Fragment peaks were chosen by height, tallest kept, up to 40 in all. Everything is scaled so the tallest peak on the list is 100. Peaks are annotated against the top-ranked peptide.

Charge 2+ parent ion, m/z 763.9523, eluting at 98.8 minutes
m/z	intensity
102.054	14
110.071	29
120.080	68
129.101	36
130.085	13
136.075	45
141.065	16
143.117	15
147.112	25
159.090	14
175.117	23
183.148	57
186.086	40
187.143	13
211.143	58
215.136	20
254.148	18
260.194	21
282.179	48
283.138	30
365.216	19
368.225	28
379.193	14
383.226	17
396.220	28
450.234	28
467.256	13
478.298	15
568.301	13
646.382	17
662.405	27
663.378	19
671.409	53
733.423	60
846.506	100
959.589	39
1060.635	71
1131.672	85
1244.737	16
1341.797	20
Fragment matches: y1 +K (147.112); y2 +L (260.194); y7 (733.423); y8 +L (846.506); y9 +I (959.589); y10 +T (1060.635); y11 +A (1131.672); y13 +PL (1341.797); y13++ (671.409); b2 +AN (186.086); b3 +P (283.138); b4 +L (396.220); b5 +A (467.256); b6 +T (568.301); y1-H2O (129.101); y1-NH3 (130.085); y13-H2O++ (662.405); b4-NH3 (379.193); b5-NH3 (450.234); b7-H2O (663.378); a4 (368.225); int PL-CO (183.148); int TI-CO (187.143); int PL (211.143); int TI (215.136); int PLA (282.179); int PLAT (383.226)
Peptide call: ANPLATILSAAMLLK
Chance of being right: 99%
Calculated mass: 1525.8902 Da | Precursor error: -0.1 ppm | Explained intensity: 76% | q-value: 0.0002 | Residues the ladder does not order: A1-N2, S9-L13

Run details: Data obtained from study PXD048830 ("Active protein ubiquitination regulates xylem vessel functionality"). Sampled organism(s): Arabidopsis thaliana. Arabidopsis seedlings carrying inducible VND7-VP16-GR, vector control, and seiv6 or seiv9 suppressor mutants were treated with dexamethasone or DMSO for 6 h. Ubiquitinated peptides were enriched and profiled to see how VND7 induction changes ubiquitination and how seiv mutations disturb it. Recorded for this sample: material: seedling; treatment: dexamethasone (DEX); dose: 10 uM; time: 6 h; medium: Murashige and Skoog medium; extract: ubiquitin remnant (K-ε-GG) peptide immunoprecipitation. enzyme=trypsin. Tandem mass spectra were obtained on Q Exactive Plus by means of HCD fragmentation.